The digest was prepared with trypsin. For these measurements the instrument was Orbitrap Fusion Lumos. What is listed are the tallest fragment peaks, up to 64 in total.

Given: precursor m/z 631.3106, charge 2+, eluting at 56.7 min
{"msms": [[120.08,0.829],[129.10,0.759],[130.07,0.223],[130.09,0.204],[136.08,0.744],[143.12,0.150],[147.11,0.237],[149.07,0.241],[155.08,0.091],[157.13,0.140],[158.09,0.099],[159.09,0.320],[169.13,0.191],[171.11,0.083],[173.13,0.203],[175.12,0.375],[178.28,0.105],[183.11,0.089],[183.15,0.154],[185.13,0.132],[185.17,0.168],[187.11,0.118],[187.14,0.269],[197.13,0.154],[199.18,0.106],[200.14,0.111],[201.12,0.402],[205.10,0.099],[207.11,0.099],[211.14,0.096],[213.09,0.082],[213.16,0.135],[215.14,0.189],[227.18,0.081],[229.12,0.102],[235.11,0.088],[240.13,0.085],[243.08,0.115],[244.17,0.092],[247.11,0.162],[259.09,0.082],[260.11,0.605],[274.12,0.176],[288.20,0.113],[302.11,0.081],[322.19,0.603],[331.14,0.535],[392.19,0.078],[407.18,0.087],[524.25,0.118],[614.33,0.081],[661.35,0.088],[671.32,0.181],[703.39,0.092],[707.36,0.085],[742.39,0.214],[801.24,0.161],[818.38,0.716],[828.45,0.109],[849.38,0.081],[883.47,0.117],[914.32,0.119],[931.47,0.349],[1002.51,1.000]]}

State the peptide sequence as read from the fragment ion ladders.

The 2+ precursor ion, m/z 631.3106, has neutral mass 1260.607 Da.

The y ions, taken from the C-terminus, build up from water plus a proton (19.018):
y1 175.12: +156.10 = R
y2 322.19: +147.07 = F
y4 524.25: +202.06 = a gap that could be A + M, or C + V, or D + S
y5 671.32: +147.07 = F
y6 818.38: +147.06 = F
y7 931.47: +113.09 = L/I
y8 1002.51: +71.04 = A
MH+ exceeds the last y ion by 259.10, corresponding to a gap that could be C + R, or M + Q

b series, read from the N-terminus, starting from a proton (1.007):
b2 260.11: +259.10 = a gap that could be C + R, or M + Q
b3 331.14: +71.03 = A

These steps get as far as <gap 259.10>ALFF<gap 202.06>FR, leaving the gaps open. Leu and Ile weigh the same, so both are written L.

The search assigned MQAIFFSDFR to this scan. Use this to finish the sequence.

MQ weighs 259.099, for the gap of 259.10.
SD weighs 202.059, for the gap of 202.06.
Calculated mass 1260.596 Da; observed 1260.607 Da.

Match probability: 0.90
Identified fragments: {"y1": 175.12, "y2": 322.19, "y4": 524.25, "y5": 671.32, "y6": 818.38, "y7": 931.47, "y8": 1002.51, "b2": 260.11, "b3": 331.14, "y1-NH3": 158.09, "b2-NH3": 243.08, "immonium F": 120.08}